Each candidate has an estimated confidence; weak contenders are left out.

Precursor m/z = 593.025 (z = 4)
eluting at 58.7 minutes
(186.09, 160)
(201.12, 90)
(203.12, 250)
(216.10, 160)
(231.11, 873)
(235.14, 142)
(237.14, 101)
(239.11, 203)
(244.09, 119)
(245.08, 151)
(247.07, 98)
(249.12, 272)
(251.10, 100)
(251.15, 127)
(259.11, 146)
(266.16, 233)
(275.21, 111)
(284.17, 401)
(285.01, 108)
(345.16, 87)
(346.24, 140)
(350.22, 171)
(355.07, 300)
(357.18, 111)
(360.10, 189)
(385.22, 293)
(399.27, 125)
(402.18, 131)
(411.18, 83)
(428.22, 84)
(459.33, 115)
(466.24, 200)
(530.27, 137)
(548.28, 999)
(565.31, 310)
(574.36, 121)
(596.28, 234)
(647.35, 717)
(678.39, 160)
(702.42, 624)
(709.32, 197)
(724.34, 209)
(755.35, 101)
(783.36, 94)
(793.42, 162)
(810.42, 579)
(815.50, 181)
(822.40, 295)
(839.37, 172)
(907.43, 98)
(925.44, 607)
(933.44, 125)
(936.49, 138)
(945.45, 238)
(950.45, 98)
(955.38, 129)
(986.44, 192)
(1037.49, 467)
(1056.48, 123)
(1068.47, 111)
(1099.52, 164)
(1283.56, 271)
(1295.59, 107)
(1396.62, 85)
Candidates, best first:
  EFSQIHVIDEDMDYVYTHK | 0.90
Modified residues: none; Calculated monoisotopic mass: 2368.0682 Da; Bond coverage: 7 of 18; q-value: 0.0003; Precursor neutral mass: 2368.071 Da
Interpreted peaks:
(186.09, 160) unknown
(201.12, 90) unknown
(203.12, 250) unknown
(216.10, 160) unknown
(231.11, 873) unknown
(235.14, 142) unknown
(237.14, 101) unknown
(239.11, 203) unknown
(244.09, 119) unknown
(245.08, 151) unknown
(247.07, 98) unknown
(249.12, 272) a2
(251.10, 100) unknown
(251.15, 127) unknown
(259.11, 146) b2-H2O
(266.16, 233) y2-H2O
(275.21, 111) unknown
(284.17, 401) y2
(285.01, 108) unknown
(345.16, 87) unknown
(346.24, 140) unknown
(350.22, 171) int(IHV)
(355.07, 300) unknown
(357.18, 111) unknown
(360.10, 189) int(DED)
(385.22, 293) y3
(399.27, 125) unknown
(402.18, 131) int(YTH)
(411.18, 83) unknown
(428.22, 84) unknown
(459.33, 115) unknown
(466.24, 200) int(SQIH)
(530.27, 137) y4-H2O
(548.28, 999) y4
(565.31, 310) unknown
(574.36, 121) unknown
(596.28, 234) unknown
(647.35, 717) y5
(678.39, 160) unknown
(702.42, 624) unknown
(709.32, 197) unknown
(724.34, 209) b6-H2O
(755.35, 101) unknown
(783.36, 94) unknown
(793.42, 162) unknown
(810.42, 579) y6
(815.50, 181) unknown
(822.40, 295) unknown
(839.37, 172) unknown
(907.43, 98) y7-H2O
(925.44, 607) y7
(933.44, 125) unknown
(936.49, 138) b8-H2O
(945.45, 238) unknown
(950.45, 98) unknown
(955.38, 129) unknown
(986.44, 192) unknown
(1037.49, 467) unknown
(1056.48, 123) y8
(1068.47, 111) unknown
(1099.52, 164) unknown
(1283.56, 271) unknown
(1295.59, 107) b11-H2O
(1396.62, 85) unknown

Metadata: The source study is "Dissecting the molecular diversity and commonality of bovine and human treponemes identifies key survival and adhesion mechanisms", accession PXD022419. Recorded for this sample: organism: Treponema phagedenis; material: cell pellet. Protease for the digest: trypsin. The instrument in this experiment was Q Exactive.